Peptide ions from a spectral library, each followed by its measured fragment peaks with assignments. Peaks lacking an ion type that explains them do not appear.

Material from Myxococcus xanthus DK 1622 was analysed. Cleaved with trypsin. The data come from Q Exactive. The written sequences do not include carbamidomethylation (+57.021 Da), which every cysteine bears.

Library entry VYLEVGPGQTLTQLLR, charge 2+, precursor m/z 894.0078
136.076:0.21 <immonium Y>
155.082:0.03 <internal GP>
175.119:0.13 <y1>
197.128:0.04 <internal TL-H2O>
201.124:0.07 <internal EV-CO>
215.140:0.05 <internal TL>
229.117:0.05 <internal EV>
235.144:0.21 <a2>
243.134:0.20 <internal LE>
249.160:0.05 <internal YL-CO>
263.139:0.46 <b2>
277.156:0.08 <internal YL>
283.141:0.03 <internal PGQ>
288.202:0.07 <y2>
340.161:0.03 <internal GPGQ>
342.204:0.08 <internal LEV>
376.223:0.16 <b3>
401.287:0.04 <y3>
406.198:0.13 <internal YLE>
477.272:0.07 <a4>
505.266:0.23 <b4>
529.347:0.03 <y4>
563.833:0.08 <y10²⁺>
592.345:0.06 <y11²⁺>
630.393:0.09 <y5>
641.877:0.05 <y12²⁺>
743.481:0.06 <y6>
844.526:0.12 <y7>
972.579:0.03 <y8>
1029.607:0.06 <y9>
1126.657:0.55 <y10>
1165.670:0.03 <y11-H2O>
1166.650:0.04 <y11-NH3>
1183.680:1.00 <y11>
1282.748:0.25 <y12>
1393.775:0.03 <y13-H2O>
1411.796:0.12 <y13>
1524.867:0.05 <y14>
ID confidence: 99%

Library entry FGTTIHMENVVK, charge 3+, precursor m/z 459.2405
104.053:0.03 <immonium M>
110.072:0.07 <immonium H>
120.081:1.00 <immonium F>
129.102:0.07 <y1-H2O>
130.086:0.09 <y1-NH3>
147.113:0.13 <y1>
159.077:0.01 <internal GT>
177.102:0.05 <a2>
205.097:0.05 <b2>
214.119:0.01 <internal NV>
228.171:0.01 <y2-H2O>
242.114:0.06 <internal GTT-H2O>
246.181:0.05 <y2>
260.123:0.01 <internal GTT>
269.106:0.01 <internal HM>
428.721:0.07 <y7²⁺>
485.263:0.02 <y8²⁺>
535.789:0.01 <y9²⁺>
586.315:0.01 <y10²⁺>
588.337:0.02 <y5>
605.816:0.02 <y11-H2O²⁺>
614.822:0.03 <y11²⁺>
719.376:0.05 <y6>
856.434:0.07 <y7>
969.520:0.01 <y8>
ID confidence: 99%

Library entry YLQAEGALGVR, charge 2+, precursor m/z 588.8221
84.045:0.21 <immonium E-H2O>
86.097:0.69 <immonium L/I>
101.071:0.49 <immonium Q>
102.055:0.10 <immonium E>
136.076:1.00 <immonium Y>
175.119:0.35 <y1>
242.149:0.08 <internal GAL>
249.160:0.70 <a2>
277.158:0.18 <b2>
331.209:0.13 <y3>
405.213:0.11 <b3>
441.743:0.30 <y9-H2O²⁺>
444.293:0.09 <y4>
572.351:0.37 <y6>
701.396:0.31 <y7>
772.431:0.56 <y8>
883.465:0.14 <y9-NH3>
900.490:0.43 <y9>
ID confidence: 99%

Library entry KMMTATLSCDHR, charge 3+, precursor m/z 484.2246
104.053:0.20 <immonium M>
110.072:0.09 <immonium H>
133.043:0.06 <immonium C(cam)>
145.097:0.05 <internal TA-CO>
156.593:0.05 <y2²⁺>
173.092:0.07 <internal TA>
175.119:0.45 <y1>
187.090:0.11 <b3-H2O²⁺>
205.101:0.04 <y3-H2O²⁺>
215.085:0.06 <internal MT-H2O>
233.095:0.06 <internal MT>
235.092:0.09 <internal MM-CO>
263.088:0.06 <internal MM>
294.122:0.10 <y4²⁺>
294.165:0.04 <y2-H2O>
312.178:1.00 <y2>
323.656:0.06 <b6-H2O²⁺>
328.632:0.04 <y5-H2O²⁺>
337.637:0.17 <y5²⁺>
346.126:0.04 <internal MMT-H2O>
364.136:0.04 <internal MMT>
394.179:0.05 <y6²⁺>
405.182:0.05 <internal MTAT>
427.205:0.12 <y3>
444.704:0.05 <y7²⁺>
474.223:0.06 <b4-H2O>
480.222:0.04 <y8²⁺>
492.231:0.07 <b4>
530.749:0.06 <y9²⁺>
563.262:0.25 <b5>
587.236:0.27 <y4>
646.305:0.18 <b6-H2O>
656.262:0.07 <y5-H2O>
657.243:0.04 <y5-NH3>
664.315:0.17 <b6>
674.267:0.78 <y5>
787.351:0.23 <y6>
888.397:0.16 <y7>
959.434:0.09 <y8>
1060.491:0.09 <y9>
ID confidence: 99%

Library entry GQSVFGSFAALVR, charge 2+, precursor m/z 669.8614
101.071:0.07 <immonium Q>
120.081:0.45 <immonium F>
159.113:0.22 <internal SV-CO>
169.061:0.25 <b2-NH3>
175.119:0.25 <y1>
186.087:0.42 <b2>
187.107:0.07 <internal SV>
255.109:0.55 <b3-H2O>
256.093:0.06 <b3-NH3>
273.119:0.30 <b3>
354.178:0.20 <b4-H2O>
529.345:0.07 <y5>
820.466:0.70 <y8>
967.536:1.00 <y9>
1066.594:0.16 <y10>
ID confidence: 99%

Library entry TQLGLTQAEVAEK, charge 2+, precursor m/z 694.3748
101.072:0.03 <immonium Q>
129.102:0.11 <y1-H2O>
130.086:0.03 <y1-NH3>
147.112:0.10 <y1>
202.119:0.08 <a2>
212.103:0.03 <b2-H2O>
230.114:1.00 <b2>
343.197:0.05 <b3>
347.193:0.04 <y3>
400.220:0.04 <b4>
446.260:0.08 <y4>
575.302:0.04 <y5>
646.337:0.14 <y6>
875.445:0.26 <y8>
988.523:0.05 <y9>
1045.556:0.34 <y10>
1158.631:0.36 <y11>
ID confidence: 99%